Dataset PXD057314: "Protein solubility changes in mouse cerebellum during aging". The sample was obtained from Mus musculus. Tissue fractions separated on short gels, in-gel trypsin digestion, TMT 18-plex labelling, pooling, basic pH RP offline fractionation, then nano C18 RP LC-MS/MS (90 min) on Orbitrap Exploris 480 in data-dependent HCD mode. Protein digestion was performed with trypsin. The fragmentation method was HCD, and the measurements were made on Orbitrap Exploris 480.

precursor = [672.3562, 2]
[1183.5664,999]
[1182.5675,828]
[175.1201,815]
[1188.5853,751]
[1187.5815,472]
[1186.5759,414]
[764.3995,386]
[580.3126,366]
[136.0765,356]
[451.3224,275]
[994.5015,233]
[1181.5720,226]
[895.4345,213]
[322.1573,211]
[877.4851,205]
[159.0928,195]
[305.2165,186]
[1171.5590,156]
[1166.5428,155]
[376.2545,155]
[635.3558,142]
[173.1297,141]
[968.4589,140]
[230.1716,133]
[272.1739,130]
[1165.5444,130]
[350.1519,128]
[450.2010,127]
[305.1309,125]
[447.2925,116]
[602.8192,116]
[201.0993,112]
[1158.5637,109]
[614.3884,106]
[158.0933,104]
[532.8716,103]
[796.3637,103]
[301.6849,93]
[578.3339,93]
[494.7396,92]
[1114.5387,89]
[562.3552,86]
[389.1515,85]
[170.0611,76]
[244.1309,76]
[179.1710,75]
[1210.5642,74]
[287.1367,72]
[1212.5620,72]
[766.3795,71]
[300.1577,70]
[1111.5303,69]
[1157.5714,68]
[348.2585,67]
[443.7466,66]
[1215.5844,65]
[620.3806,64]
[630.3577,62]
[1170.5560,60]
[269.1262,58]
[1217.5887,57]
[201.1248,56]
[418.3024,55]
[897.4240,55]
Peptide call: [TMTpro]-AAMGELYER (confidence 99%)
Mods: a TMTpro tag on the N-terminus
Molecular formula: C52[13C]7H95N13[15N]2O18S
Backbone bonds with an ion: 7 of 8
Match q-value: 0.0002
Order taken from the database: Y7-E8
Annotated peaks: 175.1201 y1; 580.3126 y4; 766.3795 y6; 897.4240 y7; 968.4589 y8; 376.2545 b1; 447.2925 b2; 578.3339 b3; 635.3558 b4; 764.3995 b5; 877.4851 b6; 158.0933 y1-NH3; 287.1367 y2-NH3; 450.2010 y3-NH3; 348.2585 a1; 300.1577 internal-GEL; 389.1515 internal-AMGE; 136.0765 imm Y; 305.2165 intact tag